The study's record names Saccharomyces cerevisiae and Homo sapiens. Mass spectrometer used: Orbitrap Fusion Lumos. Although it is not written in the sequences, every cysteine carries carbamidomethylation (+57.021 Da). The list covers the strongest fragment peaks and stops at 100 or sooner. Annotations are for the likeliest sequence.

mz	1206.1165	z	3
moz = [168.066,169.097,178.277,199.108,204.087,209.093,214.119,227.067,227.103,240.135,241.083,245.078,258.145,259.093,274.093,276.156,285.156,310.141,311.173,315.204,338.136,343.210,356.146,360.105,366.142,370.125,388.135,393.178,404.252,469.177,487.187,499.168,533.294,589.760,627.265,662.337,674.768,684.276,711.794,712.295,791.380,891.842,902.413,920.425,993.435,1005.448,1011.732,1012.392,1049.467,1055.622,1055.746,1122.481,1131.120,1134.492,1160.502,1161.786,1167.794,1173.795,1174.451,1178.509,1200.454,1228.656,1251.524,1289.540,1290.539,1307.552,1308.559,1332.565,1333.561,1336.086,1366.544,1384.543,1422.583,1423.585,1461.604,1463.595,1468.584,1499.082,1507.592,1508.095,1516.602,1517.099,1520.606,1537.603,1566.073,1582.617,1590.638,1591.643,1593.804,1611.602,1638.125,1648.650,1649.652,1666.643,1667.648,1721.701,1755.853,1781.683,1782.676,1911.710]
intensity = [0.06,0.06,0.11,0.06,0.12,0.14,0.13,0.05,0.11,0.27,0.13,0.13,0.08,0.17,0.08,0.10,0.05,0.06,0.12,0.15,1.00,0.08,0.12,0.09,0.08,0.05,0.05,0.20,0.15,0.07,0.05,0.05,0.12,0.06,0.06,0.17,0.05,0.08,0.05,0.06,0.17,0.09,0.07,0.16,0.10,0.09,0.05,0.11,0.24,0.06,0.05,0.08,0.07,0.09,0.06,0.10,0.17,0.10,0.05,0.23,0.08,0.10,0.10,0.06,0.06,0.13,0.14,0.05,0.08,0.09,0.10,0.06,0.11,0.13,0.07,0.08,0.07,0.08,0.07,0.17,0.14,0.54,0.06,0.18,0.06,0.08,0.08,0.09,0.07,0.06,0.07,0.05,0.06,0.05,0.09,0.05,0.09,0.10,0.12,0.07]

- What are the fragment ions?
  276.16 y2 +EK | 404.25 y3 +K | 533.29 y4 +E | 662.34 y5 +E | 791.38 y6 +E | 920.43 y7 +E | 1049.47 y8 +E | 1178.51 y9 +E | 589.76 y9 2+ | 1307.55 y10 +E | 1422.58 y11 +D | 711.79 y11 2+ | 1537.60 y12 +D | 1666.64 y13 +E | 1781.68 y14 +D | 227.10 b2 +EP | 356.15 b3 +E | 487.19 b4 +M | 258.15 y2-H2O | 902.41 y7-H2O | 1160.50 y9-H2O | 1289.54 y10-H2O | 1648.65 y13-H2O | 1516.60 y25-H3PO4 2+ | 209.09 b2-H2O | 338.14 b3-H2O | 469.18 b4-H2O | 1005.45 b9-H2O | 1134.49 b10-H2O | 199.11 a2 | 1200.45 precursor-NH3 3+ | 227.07 int ED-H2O | 241.08 int EE-H2O | 245.08 int ED | 259.09 int EE | 360.11 int DED | 370.13 int EEE-H2O | 388.14 int EEE | 712.30 y11 2+ 13C | 1290.54 y10-H2O 13C | 1308.56 y10 13C | 1423.59 y11 13C | 1649.65 y13-H2O 13C | 1667.65 y13 13C | 1782.68 y14 13C

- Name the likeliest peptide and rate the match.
  EPEMPGPREES[Phospho]EEEEDEDDEEEEEEEKEK
Probability: 99%